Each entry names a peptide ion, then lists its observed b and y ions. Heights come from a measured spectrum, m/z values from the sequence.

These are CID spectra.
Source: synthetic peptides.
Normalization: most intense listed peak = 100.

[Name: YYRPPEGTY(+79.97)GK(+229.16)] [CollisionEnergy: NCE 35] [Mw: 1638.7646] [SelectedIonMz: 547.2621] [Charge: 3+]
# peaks
1060.491,1 <y7>
964.452,2 <b8>
863.405,7 <b7>
834.396,2 <y5>
806.383,14 <b6>
777.375,2 <y4>
738.858,5 <y10^2+>
677.341,9 <b5>
676.327,18 <y3>
657.326,83 <y9^2+>
632.755,2 <b10^2+>
604.245,24 <b9^2+>
580.288,23 <b4>
579.276,100 <y8^2+>
530.749,29 <y7^2+>
483.235,71 <b3>
482.223,9 <y6^2+>
433.297,35 <y2>
432.206,4 <b7^2+>
417.702,33 <y5^2+>
403.695,4 <b6^2+>
389.191,23 <y4^2+>
376.276,13 <y1>
339.174,4 <b5^2+>
338.667,9 <y3^2+>
327.134,10 <b2>
242.121,2 <b3^2+>

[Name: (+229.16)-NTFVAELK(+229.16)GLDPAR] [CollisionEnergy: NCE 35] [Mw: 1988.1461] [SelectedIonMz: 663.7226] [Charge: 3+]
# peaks
908.024,3 <b13^2+>
891.477,2 <b6>
823.980,100 <b11^2+>
766.466,3 <b10^2+>
762.435,1 <b5>
691.398,1 <b4>
681.413,3 <b8^2+>
649.885,4 <y10^2+>
592.329,1 <b3>
549.845,4 <y8^2+>
344.213,6 <b1>
343.209,22 <y3>

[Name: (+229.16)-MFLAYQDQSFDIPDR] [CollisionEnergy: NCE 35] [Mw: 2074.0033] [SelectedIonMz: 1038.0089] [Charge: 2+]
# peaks
1900.899,13 <b14>
1714.807,18 <y14>
1688.819,29 <b12>
1575.735,96 <b11>
1567.739,15 <y13>
1460.708,4 <b10>
1454.655,34 <y12>
1383.618,36 <y11>
1313.640,8 <b9>
1226.608,14 <b8>
1220.554,15 <y10>
1098.549,92 <b7>
1092.496,16 <y9>
983.522,24 <b6>
977.469,62 <y8>
855.464,28 <b5>
849.410,10 <y7>
762.378,5 <y6>
692.400,53 <b4>
621.363,45 <b3>
615.310,6 <y5>
508.279,38 <b2>
500.283,100 <y4>
387.199,25 <y3>
361.211,19 <b1>

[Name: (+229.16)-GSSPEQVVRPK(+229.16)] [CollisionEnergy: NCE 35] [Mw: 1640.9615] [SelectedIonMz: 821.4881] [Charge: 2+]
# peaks
1355.784,18 <y10>
1268.752,31 <y9>
1266.700,2 <b10>
1181.720,100 <y8>
1169.648,51 <b9>
1084.668,6 <y7>
1013.547,40 <b8>
955.625,64 <y6>
914.478,38 <b7>
827.566,13 <y5>
815.410,14 <b6>
728.498,38 <y4>
687.351,67 <b5>
678.396,11 <y10^2+>
634.880,5 <y9^2+>
633.854,7 <b10^2+>
629.430,35 <y3>
591.364,22 <y8^2+>
585.327,41 <b9^2+>
542.837,2 <y7^2+>
478.316,15 <y6^2+>
473.328,83 <y2>
461.256,41 <b3>
376.276,13 <y1>
374.224,23 <b2>
287.192,12 <b1>

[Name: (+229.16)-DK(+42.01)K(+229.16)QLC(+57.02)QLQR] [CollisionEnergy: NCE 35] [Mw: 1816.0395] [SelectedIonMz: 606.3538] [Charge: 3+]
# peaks
1113.703,1 <b5>
1000.619,2 <b4>
945.493,7 <y7>
872.561,3 <b3>
821.971,90 <b9^2+>
817.435,11 <y6>
757.942,44 <b8^2+>
736.932,100 <y9^2+>
704.351,17 <y5>
701.400,81 <b7^2+>
651.879,15 <y8^2+>
637.371,29 <b6^2+>
557.355,33 <b5^2+>
544.320,9 <y4>
515.303,8 <b2>
500.813,35 <b4^2+>
473.250,1 <y7^2+>
436.784,15 <b3^2+>
416.262,5 <y3>
345.197,28 <b1>
303.178,2 <y2>
175.119,4 <y1>

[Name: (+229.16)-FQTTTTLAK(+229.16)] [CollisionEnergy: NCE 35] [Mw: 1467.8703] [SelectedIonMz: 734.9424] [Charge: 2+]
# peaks
1093.609,83 <b8>
1092.646,83 <y8>
1022.572,53 <b7>
964.588,100 <y7>
909.488,45 <b6>
863.540,81 <y6>
808.440,39 <b5>
762.492,72 <y5>
707.393,49 <b4>
661.445,64 <y4>
606.345,41 <b3>
560.397,54 <y3>
505.297,87 <b2>
447.313,81 <y2>
377.239,71 <b1>
376.276,82 <y1>
331.226,2 <y4^2+>

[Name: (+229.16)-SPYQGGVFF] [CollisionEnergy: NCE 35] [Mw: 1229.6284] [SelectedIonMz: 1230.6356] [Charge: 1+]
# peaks
1065.557,88 <b8>
918.488,100 <b7>
914.441,37 <y8>
819.420,54 <b6>
762.398,16 <b5>
705.377,31 <b4>
654.325,2 <y6>
577.318,11 <b3>

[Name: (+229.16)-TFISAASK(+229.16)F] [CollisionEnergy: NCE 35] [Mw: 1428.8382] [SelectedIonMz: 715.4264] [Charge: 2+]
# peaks
1099.635,44 <y8>
952.567,45 <y7>
907.509,12 <b7>
839.482,100 <y6>
820.477,28 <b6>
752.450,31 <y5>
749.440,22 <b5>
681.413,35 <y4>
678.402,28 <b4>
632.887,65 <b8^2+>
610.376,34 <y3>
591.370,47 <b3>
523.344,13 <y2>
478.286,47 <b2>
331.218,21 <b1>

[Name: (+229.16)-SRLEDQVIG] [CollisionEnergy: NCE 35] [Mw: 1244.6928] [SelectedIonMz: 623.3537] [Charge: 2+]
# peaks
1057.584,18 <b7>
958.516,9 <b6>
830.457,18 <b5>
715.430,3 <b4>
586.387,52 <b3>
585.838,64 <b8^2+>
529.296,76 <b7^2+>
479.761,61 <b6^2+>
473.303,3 <b2>
465.256,2 <y8^2+>
416.250,100 <y4>
358.219,10 <b4^2+>
189.123,1 <y2>

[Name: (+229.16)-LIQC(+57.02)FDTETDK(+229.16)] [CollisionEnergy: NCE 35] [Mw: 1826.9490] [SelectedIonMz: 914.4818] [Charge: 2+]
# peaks
1485.709,33 <y10>
1452.688,91 <b10>
1372.625,25 <y9>
1337.661,8 <b9>
1244.567,34 <y8>
1236.613,25 <b8>
1107.571,8 <b7>
1084.536,23 <y7>
1006.523,100 <b6>
937.468,20 <y6>
891.496,17 <b5>
822.441,97 <y5>
744.428,18 <b4>
743.358,1 <y10^2+>
721.393,10 <y4>
592.350,28 <y3>
584.397,29 <b3>
491.303,9 <y2>
456.338,33 <b2>
376.276,88 <y1>
343.254,31 <b1>

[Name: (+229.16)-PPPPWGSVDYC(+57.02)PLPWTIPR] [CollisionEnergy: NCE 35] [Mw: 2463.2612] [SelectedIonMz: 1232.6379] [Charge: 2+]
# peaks
1943.947,9 <y16>
1846.895,3 <y15>
1792.893,1 <b14>
1695.840,24 <b13>
1660.815,14 <y14>
1603.794,10 <y13>
1582.756,1 <b12>
1516.762,5 <y12>
1485.703,16 <b11>
1417.693,11 <y11>
1325.673,9 <b10>
1302.666,100 <y10>
1162.609,91 <b9>
1139.603,13 <y9>
1069.530,28 <y18^2+>
1047.583,10 <b8>
1021.004,15 <y17^2+>
979.572,22 <y8>
972.477,4 <y16^2+>
948.514,9 <b7>
923.951,5 <y15^2+>
882.520,2 <y7>
861.482,7 <b6>
830.911,3 <y14^2+>
804.461,10 <b5>
802.401,2 <y13^2+>
769.436,20 <y6>
672.383,2 <y5>
618.381,1 <b4>
570.305,2 <y9^2+>
521.328,1 <b3>
486.303,3 <y4>
424.276,3 <b2>
385.256,2 <y3>

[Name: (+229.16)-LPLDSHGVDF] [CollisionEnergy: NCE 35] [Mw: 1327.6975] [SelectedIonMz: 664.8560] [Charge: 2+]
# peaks
986.458,9 <y9>
949.530,1 <b7>
892.509,10 <b6>
776.321,1 <y7>
755.450,15 <b5>
668.418,13 <b4>
582.317,100 <b9^2+>
574.262,6 <y5>
553.391,4 <b3>
524.803,45 <b8^2+>
475.269,74 <b7^2+>
446.758,15 <b6^2+>
437.203,7 <y4>
343.254,11 <b1>
281.113,4 <y2>

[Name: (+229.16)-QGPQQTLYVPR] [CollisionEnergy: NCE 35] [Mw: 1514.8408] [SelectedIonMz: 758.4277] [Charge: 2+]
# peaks
1341.736,6 <b10>
1244.684,51 <b9>
1158.627,100 <y10>
1145.615,38 <b8>
1101.605,38 <y9>
1004.552,2 <y8>
982.552,27 <b7>
876.494,10 <y7>
869.468,17 <b6>
768.420,11 <b5>
748.435,13 <y6>
647.388,10 <y5>
640.362,17 <b4>
534.303,15 <y4>
512.303,1 <b3>
415.250,21 <b2>
371.240,10 <y3>
358.229,44 <b1>
272.172,19 <y2>

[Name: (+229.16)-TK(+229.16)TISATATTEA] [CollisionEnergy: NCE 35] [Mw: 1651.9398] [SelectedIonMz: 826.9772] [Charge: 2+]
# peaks
1333.809,4 <b9>
1232.761,8 <b8>
1161.724,6 <b7>
1060.677,8 <b6>
989.640,5 <b5>
902.608,7 <b4>
789.523,3 <b3>
782.453,79 <b11^2+>
751.347,2 <y8>
717.932,21 <b10^2+>
688.476,4 <b2>
667.408,48 <b9^2+>
616.884,36 <b8^2+>
593.278,100 <y6>
581.366,24 <b7^2+>
530.842,11 <b6^2+>
331.218,1 <b1>